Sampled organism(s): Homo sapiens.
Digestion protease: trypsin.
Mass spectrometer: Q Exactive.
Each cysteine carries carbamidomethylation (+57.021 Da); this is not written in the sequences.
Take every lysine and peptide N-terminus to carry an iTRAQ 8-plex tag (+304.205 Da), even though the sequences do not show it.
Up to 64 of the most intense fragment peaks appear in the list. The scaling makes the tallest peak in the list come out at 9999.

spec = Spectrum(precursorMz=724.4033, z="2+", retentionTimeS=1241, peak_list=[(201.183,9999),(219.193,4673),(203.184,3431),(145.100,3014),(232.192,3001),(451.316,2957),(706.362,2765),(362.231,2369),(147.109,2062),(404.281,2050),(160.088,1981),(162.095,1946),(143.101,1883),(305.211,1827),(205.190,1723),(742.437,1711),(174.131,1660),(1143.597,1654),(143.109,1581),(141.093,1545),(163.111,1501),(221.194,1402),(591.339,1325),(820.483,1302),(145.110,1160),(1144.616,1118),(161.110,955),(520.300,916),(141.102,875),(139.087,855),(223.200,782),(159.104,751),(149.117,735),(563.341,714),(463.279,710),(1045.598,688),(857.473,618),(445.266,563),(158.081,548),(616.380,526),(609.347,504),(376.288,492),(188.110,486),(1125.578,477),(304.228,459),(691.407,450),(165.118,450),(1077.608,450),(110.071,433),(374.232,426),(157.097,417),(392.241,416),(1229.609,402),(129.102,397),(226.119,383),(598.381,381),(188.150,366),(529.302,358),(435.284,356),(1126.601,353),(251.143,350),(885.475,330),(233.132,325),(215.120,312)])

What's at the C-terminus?
It is lysine (K).

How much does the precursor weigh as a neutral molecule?
It is 1446.792 Da, since (m/z − 1.00728) × 2 gives that value.

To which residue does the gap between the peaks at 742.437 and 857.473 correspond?
Gap: 115.036 | Match: asparagine (N) with deamidation | Residue mass: 115.027

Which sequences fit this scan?
GTGAN(+0.98)GSFK
Confidence in the match: near certain
Alternatives: none in contention

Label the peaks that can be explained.
305.211 whole tag
362.231 b1
435.284 a2
445.266 b2-H2O
451.316 y1
463.279 b2
520.300 b3
563.341 a4
591.339 b4
598.381 y2
706.362 b5
742.437 y4
857.473 y5

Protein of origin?
Histone H1.10 (H1-10, Q92522), residues 107 to 115.

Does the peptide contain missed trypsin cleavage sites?
Zero.

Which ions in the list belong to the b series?
b1, b2, b3, b4 and b5.

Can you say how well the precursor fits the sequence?
The mass error is -0.5 ppm, as the calculated m/z is 724.4037.